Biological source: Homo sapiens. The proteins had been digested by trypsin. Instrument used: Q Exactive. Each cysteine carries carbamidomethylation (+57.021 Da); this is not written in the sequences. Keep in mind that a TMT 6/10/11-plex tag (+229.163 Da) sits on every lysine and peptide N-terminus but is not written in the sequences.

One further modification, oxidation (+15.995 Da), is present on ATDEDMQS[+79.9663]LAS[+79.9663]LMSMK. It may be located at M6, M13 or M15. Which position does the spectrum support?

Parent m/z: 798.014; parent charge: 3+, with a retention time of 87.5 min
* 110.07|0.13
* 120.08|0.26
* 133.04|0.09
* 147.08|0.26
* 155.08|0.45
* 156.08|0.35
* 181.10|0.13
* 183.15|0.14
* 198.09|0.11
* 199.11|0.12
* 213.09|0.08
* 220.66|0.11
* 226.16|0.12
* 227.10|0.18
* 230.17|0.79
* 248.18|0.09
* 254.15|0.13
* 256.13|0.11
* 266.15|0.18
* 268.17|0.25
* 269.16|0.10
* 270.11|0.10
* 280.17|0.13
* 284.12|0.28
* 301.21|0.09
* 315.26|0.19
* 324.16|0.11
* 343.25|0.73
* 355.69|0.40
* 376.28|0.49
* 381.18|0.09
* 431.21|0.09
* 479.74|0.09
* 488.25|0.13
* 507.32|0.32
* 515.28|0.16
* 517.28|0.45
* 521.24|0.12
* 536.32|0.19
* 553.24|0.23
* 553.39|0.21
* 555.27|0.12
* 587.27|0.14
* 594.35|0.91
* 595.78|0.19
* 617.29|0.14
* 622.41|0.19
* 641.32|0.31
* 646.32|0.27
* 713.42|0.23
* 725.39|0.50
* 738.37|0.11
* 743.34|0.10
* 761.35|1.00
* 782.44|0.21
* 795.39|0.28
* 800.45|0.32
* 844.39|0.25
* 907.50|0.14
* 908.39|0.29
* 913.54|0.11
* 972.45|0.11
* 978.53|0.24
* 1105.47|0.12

Checked against y4 at 725.39 and b6 at 908.39: M6 fits, no fit for M13. The ions y2 at 507.32, y3 at 594.35 and y4 at 725.39 fit M6 and not M15. The site of modification is M6; the peptide is ATDEDM[+15.9949]QS[+79.9663]LAS[+79.9663]LMSMK.

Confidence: 99%
Fragment annotation:
| m/z | ion |
|---|---|
| 376.28 | y1 |
| 507.32 | y2 |
| 594.35 | y3 |
| 725.39 | y4 |
| 301.21 | b1 |
| 517.28 | b3 |
| 646.32 | b4 |
| 761.35 | b5 |
| 908.39 | b6 |
| 907.50 | y6-H3PO4 |
| 978.53 | y7-H3PO4 |
| 743.34 | b5-H2O |
| 844.39 | b6-CH4SO |
| 972.45 | b7-CH4SO |
| 1105.47 | b8-H3PO4 |
| 230.17 | intact tag |